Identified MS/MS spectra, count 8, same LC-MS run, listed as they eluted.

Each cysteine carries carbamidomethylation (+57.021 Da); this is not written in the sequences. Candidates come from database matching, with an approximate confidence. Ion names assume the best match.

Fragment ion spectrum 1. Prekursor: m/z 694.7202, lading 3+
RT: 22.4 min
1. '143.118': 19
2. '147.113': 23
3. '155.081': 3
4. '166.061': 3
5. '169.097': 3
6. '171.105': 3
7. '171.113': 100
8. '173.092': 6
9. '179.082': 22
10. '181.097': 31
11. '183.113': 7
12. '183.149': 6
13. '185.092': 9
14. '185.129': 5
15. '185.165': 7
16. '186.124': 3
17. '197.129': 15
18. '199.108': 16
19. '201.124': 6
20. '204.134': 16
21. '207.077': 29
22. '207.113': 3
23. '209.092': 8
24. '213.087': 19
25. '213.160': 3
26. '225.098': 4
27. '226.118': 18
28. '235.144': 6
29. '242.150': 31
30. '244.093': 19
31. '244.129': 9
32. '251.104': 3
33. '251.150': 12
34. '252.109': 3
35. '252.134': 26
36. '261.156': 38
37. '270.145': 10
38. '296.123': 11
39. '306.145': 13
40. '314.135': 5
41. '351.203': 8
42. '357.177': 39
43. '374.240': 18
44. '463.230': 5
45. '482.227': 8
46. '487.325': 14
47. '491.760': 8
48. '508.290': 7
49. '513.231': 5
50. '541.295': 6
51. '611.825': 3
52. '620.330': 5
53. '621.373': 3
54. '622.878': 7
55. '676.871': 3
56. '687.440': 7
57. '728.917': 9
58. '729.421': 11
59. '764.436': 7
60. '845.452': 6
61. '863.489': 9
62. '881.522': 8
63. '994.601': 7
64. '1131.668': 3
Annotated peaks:
mz,ion
147.11,y1
261.16,y2
374.24,y3
487.33,y4
687.44,y6
881.52,y8
994.60,y9
1131.67,y10
622.88,y11(2+)
728.92,y13(2+)
764.44,y14(2+)
863.49,y16(2+)
171.11,b2
242.15,b3
357.18,b4
244.13,y2-NH3
143.12,a2
155.08,TA-H2O internal
169.10,AP internal
173.09,TA internal
181.10,PT-H2O internal
183.11,TV-H2O internal
185.09,DP-CO internal
185.17,VI-CO internal
199.11,PT internal
201.12,TV internal
213.09,DP internal
213.16,VI internal
244.09,GAD internal
251.15,IH internal
252.13,PTA-H2O internal
270.15,PTA internal
296.12,DPT-H2O internal
314.14,DPT internal
463.23,PDIH internal
482.23,PTAPD internal
729.42,y13(2+) 13C
Best candidate: LGADPTAPDIHLGHTVILNK
Confidence: near certain
Mass error: +5.7 ppm; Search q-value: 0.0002; Species: Vibrio anguillarum

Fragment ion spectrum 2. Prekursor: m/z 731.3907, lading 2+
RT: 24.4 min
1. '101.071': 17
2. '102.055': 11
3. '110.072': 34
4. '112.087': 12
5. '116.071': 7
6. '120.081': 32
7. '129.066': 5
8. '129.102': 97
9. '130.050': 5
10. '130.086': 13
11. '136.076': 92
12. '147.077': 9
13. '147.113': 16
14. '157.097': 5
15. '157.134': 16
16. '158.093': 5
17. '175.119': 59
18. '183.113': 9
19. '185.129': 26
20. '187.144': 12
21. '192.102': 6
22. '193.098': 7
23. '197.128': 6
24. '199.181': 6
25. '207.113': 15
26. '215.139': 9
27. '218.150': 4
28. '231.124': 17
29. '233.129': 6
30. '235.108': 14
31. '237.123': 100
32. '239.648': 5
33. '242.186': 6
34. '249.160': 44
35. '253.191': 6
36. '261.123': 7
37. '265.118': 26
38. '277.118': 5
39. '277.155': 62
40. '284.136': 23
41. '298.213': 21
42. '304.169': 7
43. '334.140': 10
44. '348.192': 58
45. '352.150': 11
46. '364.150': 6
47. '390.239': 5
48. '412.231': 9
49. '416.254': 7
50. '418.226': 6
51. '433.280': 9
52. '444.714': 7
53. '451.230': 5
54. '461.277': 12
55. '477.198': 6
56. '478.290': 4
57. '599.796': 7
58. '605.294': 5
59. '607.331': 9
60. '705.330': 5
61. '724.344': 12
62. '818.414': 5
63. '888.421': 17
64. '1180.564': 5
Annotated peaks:
mz,ion
147.08,y1
284.14,y2
412.23,y3
888.42,y7
444.71,y7(2+)
277.16,b2
348.19,b3
461.28,b4
129.07,y1-H2O
130.05,y1-NH3
249.16,a2
433.28,a4
298.21,LAL internal
477.20,PYTD internal
605.29,PYTDK internal
101.07,imm(Q)
110.07,imm(H)
136.08,imm(Y)
Best candidate: YLALLPYTDKHQ
Confidence: near certain
Mass error: +0.3 ppm; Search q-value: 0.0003; Species: Vibrio anguillarum

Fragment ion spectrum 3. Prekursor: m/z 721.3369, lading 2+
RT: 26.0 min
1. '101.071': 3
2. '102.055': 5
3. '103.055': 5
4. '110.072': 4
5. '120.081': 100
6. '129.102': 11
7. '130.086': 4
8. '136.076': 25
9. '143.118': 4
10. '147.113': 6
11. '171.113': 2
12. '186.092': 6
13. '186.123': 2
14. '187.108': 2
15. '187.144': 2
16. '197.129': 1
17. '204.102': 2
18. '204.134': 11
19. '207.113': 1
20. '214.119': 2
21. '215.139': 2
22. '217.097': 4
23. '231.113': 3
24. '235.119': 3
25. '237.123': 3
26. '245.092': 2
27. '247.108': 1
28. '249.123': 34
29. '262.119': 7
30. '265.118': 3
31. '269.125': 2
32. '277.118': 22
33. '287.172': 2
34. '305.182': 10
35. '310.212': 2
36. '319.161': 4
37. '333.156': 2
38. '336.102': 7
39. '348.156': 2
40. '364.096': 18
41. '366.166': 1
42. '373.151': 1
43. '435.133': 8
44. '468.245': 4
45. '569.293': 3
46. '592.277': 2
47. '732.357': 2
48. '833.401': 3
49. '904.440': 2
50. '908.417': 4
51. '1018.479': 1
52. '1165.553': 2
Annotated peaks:
mz,ion
147.11,y1
204.13,y2
305.18,y3
468.25,y4
569.29,y5
732.36,y6
833.40,y7
904.44,y8
1018.48,y9
1165.55,y10
277.12,b2
129.10,y1-H2O
130.09,y1-NH3
186.12,y2-H2O
187.11,y2-NH3
287.17,y3-H2O
249.12,a2
237.12,TY-CO internal
247.11,TY-H2O internal
262.12,FN internal
265.12,TY internal
333.16,FNA internal
348.16,TYT-H2O internal
366.17,TYT internal
102.06,imm(E)
120.08,imm(F)
136.08,imm(Y)
Best candidate: FEFNATYTYTGK
Confidence: near certain
Mass error: +2.1 ppm; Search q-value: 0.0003

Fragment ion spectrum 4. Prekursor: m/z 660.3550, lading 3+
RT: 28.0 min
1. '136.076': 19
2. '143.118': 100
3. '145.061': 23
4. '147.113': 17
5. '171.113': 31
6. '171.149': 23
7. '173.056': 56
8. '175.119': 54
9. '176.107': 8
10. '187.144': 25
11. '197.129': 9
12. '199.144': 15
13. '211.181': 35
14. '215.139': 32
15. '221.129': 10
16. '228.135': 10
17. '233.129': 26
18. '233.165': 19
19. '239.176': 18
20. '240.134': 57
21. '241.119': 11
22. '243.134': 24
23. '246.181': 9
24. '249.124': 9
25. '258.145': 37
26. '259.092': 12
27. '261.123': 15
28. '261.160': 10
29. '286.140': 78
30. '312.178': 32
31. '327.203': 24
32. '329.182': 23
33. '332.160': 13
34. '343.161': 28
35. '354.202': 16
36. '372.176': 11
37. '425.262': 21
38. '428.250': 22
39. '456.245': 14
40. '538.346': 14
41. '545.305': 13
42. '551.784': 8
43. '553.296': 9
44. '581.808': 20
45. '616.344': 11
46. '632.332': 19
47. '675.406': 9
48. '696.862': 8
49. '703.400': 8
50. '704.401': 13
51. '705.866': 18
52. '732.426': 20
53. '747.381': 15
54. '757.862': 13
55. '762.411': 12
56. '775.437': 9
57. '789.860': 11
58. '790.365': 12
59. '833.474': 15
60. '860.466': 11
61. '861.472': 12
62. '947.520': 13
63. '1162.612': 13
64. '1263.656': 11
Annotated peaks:
mz,ion
175.12,y1
312.18,y2
425.26,y3
538.35,y4
675.41,y5
732.43,y6
833.47,y7
947.52,y8
553.30,y10(2+)
1162.61,y11
581.81,y11(2+)
1263.66,y12
632.33,y12(2+)
705.87,y13(2+)
762.41,y14(2+)
171.11,b2
286.14,b3
343.16,b4
456.25,b5
261.16,y4-NH3(2+)
696.86,y13-H2O(2+)
143.12,a2
258.15,a3
428.25,a5
145.06,GS internal
173.06,DG internal
221.13,FT-CO internal
249.12,FT internal
Best candidate: GIDGLLFTGSANTGHLLHR
Confidence: near certain
Mass error: +2.4 ppm; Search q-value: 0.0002; Species: Vibrio anguillarum

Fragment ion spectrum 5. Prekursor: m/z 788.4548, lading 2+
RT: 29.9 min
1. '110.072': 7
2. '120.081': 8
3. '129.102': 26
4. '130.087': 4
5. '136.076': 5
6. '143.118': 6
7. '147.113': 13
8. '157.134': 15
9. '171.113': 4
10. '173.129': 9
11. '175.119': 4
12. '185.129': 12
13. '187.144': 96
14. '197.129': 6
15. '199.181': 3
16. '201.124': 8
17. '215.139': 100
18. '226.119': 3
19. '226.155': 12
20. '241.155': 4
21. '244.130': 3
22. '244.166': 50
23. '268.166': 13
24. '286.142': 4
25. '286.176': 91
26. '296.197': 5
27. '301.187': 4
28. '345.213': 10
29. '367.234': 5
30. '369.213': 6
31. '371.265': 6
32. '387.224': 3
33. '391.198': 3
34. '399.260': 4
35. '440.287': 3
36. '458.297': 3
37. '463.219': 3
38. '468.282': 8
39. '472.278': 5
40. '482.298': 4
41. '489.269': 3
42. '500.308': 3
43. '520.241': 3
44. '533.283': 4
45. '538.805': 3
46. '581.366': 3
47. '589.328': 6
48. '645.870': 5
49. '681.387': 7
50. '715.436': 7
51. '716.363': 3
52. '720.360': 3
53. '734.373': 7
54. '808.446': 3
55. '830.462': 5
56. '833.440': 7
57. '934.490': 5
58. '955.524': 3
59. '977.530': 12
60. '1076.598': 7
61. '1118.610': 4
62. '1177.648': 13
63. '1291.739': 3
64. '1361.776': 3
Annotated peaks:
mz,ion
147.11,y1
244.17,y2
345.21,y3
458.30,y4
715.44,y6
830.46,y7
977.53,y8
489.27,y8(2+)
1076.60,y9
538.81,y9(2+)
1177.65,y10
589.33,y10(2+)
645.87,y11(2+)
1361.78,y12
681.39,y12(2+)
215.14,b2
286.18,b3
399.26,b4
500.31,b5
1118.61,b10
129.10,y1-H2O
130.09,y1-NH3
226.16,y2-H2O
440.29,y4-H2O
197.13,b2-H2O
268.17,b3-H2O
482.30,b5-H2O
581.37,b6-H2O
187.14,a2
371.27,a4
157.13,LA-CO internal
173.13,TV-CO internal
185.13,LA internal
201.12,TV internal
244.13,DK internal
391.20,FDK internal
463.22,TVFD internal
472.28,KELT internal
520.24,FDKE internal
120.08,imm(F)
Best candidate: TLAITVFDKELTPK
Confidence: near certain
Mass error: +2.0 ppm; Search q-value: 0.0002; Species: Vibrio anguillarum

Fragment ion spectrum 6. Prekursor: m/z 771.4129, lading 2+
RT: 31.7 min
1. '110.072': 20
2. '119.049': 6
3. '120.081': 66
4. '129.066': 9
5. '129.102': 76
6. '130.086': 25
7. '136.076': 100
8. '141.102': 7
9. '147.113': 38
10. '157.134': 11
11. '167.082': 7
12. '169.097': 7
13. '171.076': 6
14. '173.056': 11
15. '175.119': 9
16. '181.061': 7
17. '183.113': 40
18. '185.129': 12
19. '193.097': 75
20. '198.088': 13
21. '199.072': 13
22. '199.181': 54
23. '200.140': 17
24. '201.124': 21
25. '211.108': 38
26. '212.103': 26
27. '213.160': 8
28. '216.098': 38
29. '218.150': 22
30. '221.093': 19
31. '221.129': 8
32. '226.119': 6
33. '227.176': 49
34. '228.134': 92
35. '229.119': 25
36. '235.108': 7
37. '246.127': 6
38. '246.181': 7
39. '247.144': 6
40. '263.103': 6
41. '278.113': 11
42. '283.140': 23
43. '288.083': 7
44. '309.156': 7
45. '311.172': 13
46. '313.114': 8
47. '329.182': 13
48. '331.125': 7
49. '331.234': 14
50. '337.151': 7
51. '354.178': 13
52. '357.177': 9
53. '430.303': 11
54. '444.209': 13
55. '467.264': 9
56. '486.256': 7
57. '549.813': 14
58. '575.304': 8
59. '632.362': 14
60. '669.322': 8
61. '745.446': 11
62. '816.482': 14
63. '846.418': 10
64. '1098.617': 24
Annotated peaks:
mz,ion
147.11,y1
218.15,y2
331.23,y3
430.30,y4
632.36,y6
745.45,y7
816.48,y8
1098.62,y11
549.81,y11(2+)
228.13,b2
329.18,b3
444.21,b4
129.10,y1-H2O
130.09,y1-NH3
201.12,y2-NH3
211.11,b2-NH3
311.17,b3-H2O
200.14,a2
283.14,PNA internal
313.11,NTD-H2O internal
331.13,NTD internal
354.18,PNAA internal
467.26,PNAAL internal
Best candidate: LNTDPNAALSDVLAK
Confidence: near certain
Mass error: +1.0 ppm; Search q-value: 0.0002

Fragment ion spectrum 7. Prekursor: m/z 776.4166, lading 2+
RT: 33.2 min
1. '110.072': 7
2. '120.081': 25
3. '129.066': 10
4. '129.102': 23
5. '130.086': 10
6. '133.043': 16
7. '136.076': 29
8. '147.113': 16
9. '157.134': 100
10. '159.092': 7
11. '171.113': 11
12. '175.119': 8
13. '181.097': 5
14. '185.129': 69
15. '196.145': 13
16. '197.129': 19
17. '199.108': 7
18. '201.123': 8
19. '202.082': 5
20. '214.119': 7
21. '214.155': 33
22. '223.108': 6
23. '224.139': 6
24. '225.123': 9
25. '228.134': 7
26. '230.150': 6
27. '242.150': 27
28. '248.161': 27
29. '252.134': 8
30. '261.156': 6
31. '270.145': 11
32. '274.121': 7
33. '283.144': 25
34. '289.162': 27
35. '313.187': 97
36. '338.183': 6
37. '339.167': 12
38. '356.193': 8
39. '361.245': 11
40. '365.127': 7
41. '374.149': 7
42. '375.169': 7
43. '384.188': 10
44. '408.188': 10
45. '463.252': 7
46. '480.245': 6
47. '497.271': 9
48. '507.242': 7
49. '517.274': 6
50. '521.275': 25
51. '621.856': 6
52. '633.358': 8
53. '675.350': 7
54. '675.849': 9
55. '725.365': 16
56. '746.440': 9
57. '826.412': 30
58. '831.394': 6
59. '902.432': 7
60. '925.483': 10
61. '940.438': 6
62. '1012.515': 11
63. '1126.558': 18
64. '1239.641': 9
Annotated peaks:
mz,ion
147.11,y1
248.16,y2
361.25,y3
521.28,y4
725.37,y6
826.41,y7
925.48,y8
1012.52,y9
1126.56,y10
1239.64,y11
185.13,b2
313.19,b3
129.10,y1-H2O
130.09,y1-NH3
230.15,y2-H2O
675.35,y12-H2O(2+)
157.13,a2
201.12,VT internal
202.08,NS internal
214.16,IQ-CO internal
228.13,IN internal
242.15,IQ internal
274.12,CL internal
356.19,QIN internal
365.13,GFC internal
375.17,CLT internal
120.08,imm(F)
133.04,imm(C(cam))
675.85,y12-H2O(2+) 13C
Best candidate: AIQINSVTGFCLTK
Confidence: near certain
Mass error: +3.9 ppm; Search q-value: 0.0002; Species: Vibrio anguillarum

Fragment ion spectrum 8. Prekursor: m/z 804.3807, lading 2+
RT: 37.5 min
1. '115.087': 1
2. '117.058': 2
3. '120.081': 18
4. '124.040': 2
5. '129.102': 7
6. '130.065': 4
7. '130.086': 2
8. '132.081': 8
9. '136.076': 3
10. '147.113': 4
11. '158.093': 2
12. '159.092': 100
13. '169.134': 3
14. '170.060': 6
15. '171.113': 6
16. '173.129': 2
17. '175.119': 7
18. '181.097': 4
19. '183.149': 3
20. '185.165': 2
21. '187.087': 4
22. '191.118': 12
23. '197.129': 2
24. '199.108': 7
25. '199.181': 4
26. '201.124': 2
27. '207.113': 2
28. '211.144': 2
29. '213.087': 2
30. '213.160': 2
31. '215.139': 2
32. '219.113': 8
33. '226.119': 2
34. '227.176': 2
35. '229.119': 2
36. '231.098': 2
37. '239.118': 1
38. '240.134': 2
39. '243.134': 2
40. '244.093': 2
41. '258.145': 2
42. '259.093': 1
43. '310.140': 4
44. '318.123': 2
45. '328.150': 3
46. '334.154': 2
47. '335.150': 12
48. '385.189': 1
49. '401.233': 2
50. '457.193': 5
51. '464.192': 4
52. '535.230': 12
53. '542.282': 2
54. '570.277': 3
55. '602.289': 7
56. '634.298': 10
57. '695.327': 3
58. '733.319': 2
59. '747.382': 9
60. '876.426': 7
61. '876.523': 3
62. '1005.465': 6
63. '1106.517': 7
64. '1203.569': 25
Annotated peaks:
mz,ion
175.12,y1
335.15,y2
464.19,y3
535.23,y4
634.30,y5
747.38,y6
876.43,y7
1005.47,y8
1106.52,y9
1203.57,y10
602.29,y10(2+)
695.33,y11(2+)
219.11,b2
158.09,y1-NH3
318.12,y2-NH3
191.12,a2
171.11,VA internal
181.10,PT-H2O internal
185.17,LV-CO internal
199.11,PT internal
213.09,TE-H2O internal
213.16,LV internal
215.14,EL-CO internal
231.10,TE internal
243.13,EL internal
259.09,EE internal
310.14,PTE-H2O internal
328.15,PTE internal
334.15,FW internal
385.19,WPT internal
457.19,PTEE internal
570.28,PTEEL internal
120.08,imm(F)
159.09,imm(W)
Best candidate: AFWPTEELVAECR
Confidence: near certain
Mass error: +1.2 ppm; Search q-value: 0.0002

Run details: The analysed material came from Vibrio anguillarum. Cultures in LB with 2% salt (LBs20) at 25°C harvested at several OD600 values or grown in M9va with salmon serum; pellet and secretome separated, bead homogenization, TCA precipitation, trypsin digestion, nanoLC-MS/MS on Ultimate 3000 with Q Exactive. Cleaved with trypsin. Instrument = Q Exactive; fragmentation = HCD.